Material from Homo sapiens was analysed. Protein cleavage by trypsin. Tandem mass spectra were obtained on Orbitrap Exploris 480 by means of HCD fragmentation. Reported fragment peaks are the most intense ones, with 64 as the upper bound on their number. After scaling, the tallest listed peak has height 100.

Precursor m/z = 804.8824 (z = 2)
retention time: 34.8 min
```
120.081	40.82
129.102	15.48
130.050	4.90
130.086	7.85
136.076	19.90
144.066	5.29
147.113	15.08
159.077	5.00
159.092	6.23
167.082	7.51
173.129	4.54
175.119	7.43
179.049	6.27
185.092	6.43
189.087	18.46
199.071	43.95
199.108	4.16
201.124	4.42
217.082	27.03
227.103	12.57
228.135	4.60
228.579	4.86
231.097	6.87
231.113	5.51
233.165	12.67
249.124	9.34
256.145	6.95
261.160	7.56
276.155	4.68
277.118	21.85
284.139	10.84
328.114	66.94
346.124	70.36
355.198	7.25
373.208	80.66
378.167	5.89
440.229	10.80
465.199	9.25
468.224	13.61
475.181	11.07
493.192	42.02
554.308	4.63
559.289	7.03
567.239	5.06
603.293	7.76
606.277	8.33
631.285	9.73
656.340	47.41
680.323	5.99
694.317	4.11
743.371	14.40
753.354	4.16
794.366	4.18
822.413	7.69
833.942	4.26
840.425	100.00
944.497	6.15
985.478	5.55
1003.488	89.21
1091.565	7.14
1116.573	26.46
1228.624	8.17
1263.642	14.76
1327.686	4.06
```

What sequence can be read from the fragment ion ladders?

The neutral mass calculated from the precursor m/z 804.8824 and charge 2+ is 1607.750 Da.

The y ladder begins at 19.018 (water plus a proton) and is read from the C-terminus:
y1 147.113: +128.095 = K
y2 276.155: +129.042 = E
y3 373.208: +97.053 = P
y4 559.289: +186.081 = W
y5 656.340: +97.051 = P
y6 743.371: +87.031 = S
y7 840.425: +97.054 = P
y8 1003.488: +163.063 = Y
y9 1116.573: +113.085 = L/I
y10 1263.642: +147.069 = F
Subtract the last y ion from the whole peptide (MH+): 345.12 = an open gap

The b series goes from the N-terminus, and its starting value is a proton (1.007):
b2 217.082: +216.075 = a mass that would fit D + T, or E + S
b3 346.124: +129.042 = E
b4 493.192: +147.068 = F
b5 606.277: +113.085 = L/I

What the steps support is [gap 216.075]EFLYPSPWPEK; they leave the rest open. Mass does not tell L from I, so L stands for either.

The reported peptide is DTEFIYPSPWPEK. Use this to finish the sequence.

- DT: calculated 216.075, observed 216.075
Calculated mass 1607.751 Da; observed 1607.750 Da.

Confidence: 99%
Peak identities:
y1+ 147.113
y2+ 276.155
y3+ 373.208
y4+ 559.289
y5+ 656.340
y6+ 743.371
y7+ 840.425
y8+ 1003.488
y9+ 1116.573
y10+ 1263.642
b2+ 217.082
b3+ 346.124
b4+ 493.192
b5+ 606.277
y1-H2O+ 129.102
y1-NH3+ 130.086
y3-H2O+ 355.198
y7-H2O+ 822.413
y8-H2O+ 985.478
b2-H2O+ 199.071
b3-H2O+ 328.114
b4-H2O+ 475.181
a2+ 189.087
a4+ 465.199
internal PS-H2O 167.082
internal PS 185.092
internal PE-CO 199.108
internal PE 227.103
internal TE 231.097
internal FI-CO 233.165
internal EF-CO 249.124
internal PW-CO 256.145
internal FI 261.160
internal EF 277.118
internal PW 284.139
internal TEF 378.167
internal PSPW 468.224
internal PSPWPE 694.317
Imm-F 120.081
Imm-Y 136.076
Imm-W 159.092